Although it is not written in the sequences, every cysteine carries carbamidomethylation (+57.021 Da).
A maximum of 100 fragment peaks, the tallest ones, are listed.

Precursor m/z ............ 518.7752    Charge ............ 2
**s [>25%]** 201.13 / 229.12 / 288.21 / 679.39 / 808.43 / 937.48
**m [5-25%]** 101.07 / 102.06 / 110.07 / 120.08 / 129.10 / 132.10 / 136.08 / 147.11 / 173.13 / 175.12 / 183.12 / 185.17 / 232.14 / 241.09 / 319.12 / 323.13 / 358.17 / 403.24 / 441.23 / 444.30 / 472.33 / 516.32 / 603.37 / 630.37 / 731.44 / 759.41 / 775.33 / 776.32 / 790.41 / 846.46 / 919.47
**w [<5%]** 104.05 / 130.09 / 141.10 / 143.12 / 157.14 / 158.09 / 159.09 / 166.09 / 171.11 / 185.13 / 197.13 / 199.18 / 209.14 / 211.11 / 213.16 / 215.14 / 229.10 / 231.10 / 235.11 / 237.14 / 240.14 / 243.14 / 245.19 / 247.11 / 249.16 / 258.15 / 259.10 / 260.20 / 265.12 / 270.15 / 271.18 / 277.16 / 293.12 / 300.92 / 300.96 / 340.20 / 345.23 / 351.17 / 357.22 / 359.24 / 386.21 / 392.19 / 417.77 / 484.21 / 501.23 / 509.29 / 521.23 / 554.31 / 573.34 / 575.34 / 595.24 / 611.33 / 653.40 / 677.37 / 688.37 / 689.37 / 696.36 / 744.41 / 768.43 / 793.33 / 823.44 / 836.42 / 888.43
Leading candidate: VEEYLDLR
Estimated confidence: almost certain, 99%
Calculated monoisotopic mass: 1035.5237 Da
Precursor error: +11.7 ppm
Share of listed intensity explained: 63%
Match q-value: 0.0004
Organism: Carnobacterium maltaromaticum
Precursor neutral mass: 1035.536 Da
Order not shown by the fragments: none
Annotation: {"y1": 175.12, "y2": 288.21, "y3": 403.24, "y4": 516.32, "y5": 679.39, "y5^2": 340.20, "y6": 808.43, "y7": 937.48, "b2": 229.12, "b3": 358.17, "b4": 521.23, "y1-NH3": 158.09, "y2-NH3": 271.18, "y3-NH3": 386.21, "y6-H2O": 790.41, "y7-H2O": 919.47, "b2-H2O": 211.11, "a2": 201.13, "EE-CO internal": 231.10, "EE-H2O internal": 241.09, "YL-CO internal": 249.16, "EE internal": 259.10, "EY-CO internal": 265.12, "YL internal": 277.16, "EY internal": 293.12, "YLD internal": 392.19, "imm. E": 102.06, "imm. Y": 136.08}

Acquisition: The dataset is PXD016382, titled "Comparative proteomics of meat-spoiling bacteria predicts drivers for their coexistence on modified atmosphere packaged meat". Experimental condition: material: bacterial cells; medium: meat simulation medium; time: exponential growth phase. Digestion was done with trypsin. Note that the data were acquired on Q Exactive HF-X with HCD fragmentation.